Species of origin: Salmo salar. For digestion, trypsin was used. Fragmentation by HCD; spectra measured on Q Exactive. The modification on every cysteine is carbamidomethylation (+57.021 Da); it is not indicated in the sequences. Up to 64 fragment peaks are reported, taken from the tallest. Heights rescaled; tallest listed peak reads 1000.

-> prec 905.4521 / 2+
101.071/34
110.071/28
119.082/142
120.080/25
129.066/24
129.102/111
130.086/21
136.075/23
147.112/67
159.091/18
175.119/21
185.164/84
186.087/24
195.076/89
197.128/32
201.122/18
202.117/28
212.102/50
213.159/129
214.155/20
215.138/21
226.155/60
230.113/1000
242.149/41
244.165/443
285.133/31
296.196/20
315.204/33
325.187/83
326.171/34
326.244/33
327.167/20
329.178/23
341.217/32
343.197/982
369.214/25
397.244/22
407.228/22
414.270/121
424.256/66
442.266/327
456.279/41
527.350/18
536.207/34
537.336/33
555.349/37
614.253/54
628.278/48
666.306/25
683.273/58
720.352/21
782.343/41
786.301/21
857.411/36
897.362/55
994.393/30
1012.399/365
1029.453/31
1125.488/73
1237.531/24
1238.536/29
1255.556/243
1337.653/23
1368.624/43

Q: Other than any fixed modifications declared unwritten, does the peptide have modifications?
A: Modifications to report: none.

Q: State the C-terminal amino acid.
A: K = lysine.

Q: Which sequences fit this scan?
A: TQLVIPEGDHFVDDPK
Probability correct: 99%
Could also be: none

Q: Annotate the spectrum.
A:
230.113  b2
343.197  b3
244.165  y2
442.266  b4
1255.556  y11
213.159  int. LV
414.270  a4
129.102  y1-H2O
185.164  int. LV-CO
325.187  b3-H2O
147.112  y1
424.256  b4-H2O
226.155  y2-H2O
683.273  int. PEGDHF
212.102  b2-H2O
628.278  y11++
242.149  int. QL
555.349  b5
857.411  y7
101.071  immonium Q
536.207  int. PEGDH
326.171  b3-NH3
326.244  int. LVI
537.336  b5-H2O
315.204  a3
341.217  int. QLV
1029.453  y9
285.133  int. HF
1238.536  y11-NH3
110.071  immonium H
202.117  a2
120.080  immonium F
720.352  y6
130.086  y1-NH3
214.155  int. QL-CO
527.350  a5